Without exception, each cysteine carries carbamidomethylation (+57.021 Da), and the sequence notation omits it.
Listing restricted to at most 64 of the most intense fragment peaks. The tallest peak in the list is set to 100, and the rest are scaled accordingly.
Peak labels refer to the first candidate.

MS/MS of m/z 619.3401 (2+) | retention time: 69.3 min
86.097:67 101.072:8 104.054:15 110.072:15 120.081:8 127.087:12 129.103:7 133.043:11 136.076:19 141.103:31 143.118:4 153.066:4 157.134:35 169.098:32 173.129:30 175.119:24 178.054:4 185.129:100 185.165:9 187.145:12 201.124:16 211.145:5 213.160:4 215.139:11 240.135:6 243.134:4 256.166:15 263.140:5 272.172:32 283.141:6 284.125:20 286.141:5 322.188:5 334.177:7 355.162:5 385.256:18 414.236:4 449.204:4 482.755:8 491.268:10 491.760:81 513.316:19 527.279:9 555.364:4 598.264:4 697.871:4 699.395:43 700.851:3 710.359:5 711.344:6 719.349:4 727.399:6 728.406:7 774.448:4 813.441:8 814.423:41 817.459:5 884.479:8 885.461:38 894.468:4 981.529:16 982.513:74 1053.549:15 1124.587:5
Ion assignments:
y_1: 175.119
y_2: 272.172
y_3: 385.256
y_4: 513.316
y_5: 699.395
y_6: 814.423
y_7: 885.461
y_8: 982.513
y_8^2: 491.760
y_9: 1053.549
y_9^2: 527.279
y_10: 1124.587
b_2: 185.129
b_3: 256.166
a_2: 157.134
int(AP-CO): 141.103
int(AP): 169.098
int(LP): 211.145
int(AAP): 240.135
int(PAN(+0.98)): 284.125
int(APAN(+0.98)): 355.162
int(PAN(+0.98)WQ): 598.264
int(PAN(+0.98)WQL): 711.344
imm. L/I: 86.097
imm. Q: 101.072
Putative peptide: LAAPAN(+0.98)WQLPR, probability 99%
Modifications: deamidation on N6
Formula: C57H88N16O15
Theoretical neutral mass: 1236.6615 Da
Share of listed intensity explained: 70%
Bonds covered: 10 of 10
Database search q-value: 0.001
Protein: Small ribosomal subunit protein eS4 (rps4e, P62428)
Observed mass: 1236.666 Da

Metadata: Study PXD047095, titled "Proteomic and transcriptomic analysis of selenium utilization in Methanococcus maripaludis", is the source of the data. In terms of species, the sample is from Methanococcus maripaludis. Recorded for this sample: strain: JJ (DSM 2067); genome: CP026606; material: cells; medium: McSe medium. Proteins were cut into peptides with trypsin. Fragmentation: HCD; instrument: Q Exactive.